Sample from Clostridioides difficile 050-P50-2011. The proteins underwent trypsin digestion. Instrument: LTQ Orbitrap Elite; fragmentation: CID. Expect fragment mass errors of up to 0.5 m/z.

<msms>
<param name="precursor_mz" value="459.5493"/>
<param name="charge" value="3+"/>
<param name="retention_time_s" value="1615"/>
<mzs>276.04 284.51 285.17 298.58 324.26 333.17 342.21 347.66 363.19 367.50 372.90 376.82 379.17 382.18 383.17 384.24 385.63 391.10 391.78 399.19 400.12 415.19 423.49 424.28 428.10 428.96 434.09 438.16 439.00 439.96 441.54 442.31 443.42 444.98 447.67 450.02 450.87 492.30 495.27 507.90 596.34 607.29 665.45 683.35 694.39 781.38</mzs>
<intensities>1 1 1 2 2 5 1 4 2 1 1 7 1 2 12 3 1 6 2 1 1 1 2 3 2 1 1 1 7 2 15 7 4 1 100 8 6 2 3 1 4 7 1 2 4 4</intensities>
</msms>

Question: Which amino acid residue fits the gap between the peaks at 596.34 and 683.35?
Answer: They sit 87.01 apart, and that matches serine (S) (residue mass 87.03).

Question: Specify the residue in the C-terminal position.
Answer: Lysine, K.

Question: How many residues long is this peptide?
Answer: Residues: 12.

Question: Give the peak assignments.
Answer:
m/z 363.19: y3
m/z 607.29: y5
m/z 694.39: y6
m/z 347.66: y6++
m/z 781.38: y7
m/z 391.10: y7++
m/z 441.54: y8++
m/z 495.27: b4
m/z 596.34: b5
m/z 683.35: b6

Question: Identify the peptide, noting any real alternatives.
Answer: FHPITSSDESEK
Confidence: confident
Lower-ranked matches: none close

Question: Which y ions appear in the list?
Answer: y3, y5, y6, y7 and y8.

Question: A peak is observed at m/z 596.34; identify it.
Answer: At m/z 596.34 the ion is b5, which denotes the first 5 residues (FHPIT), charge 1+.

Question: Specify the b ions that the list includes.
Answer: b4, b5 and b6.

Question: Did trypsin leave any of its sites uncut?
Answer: Missed sites: 0.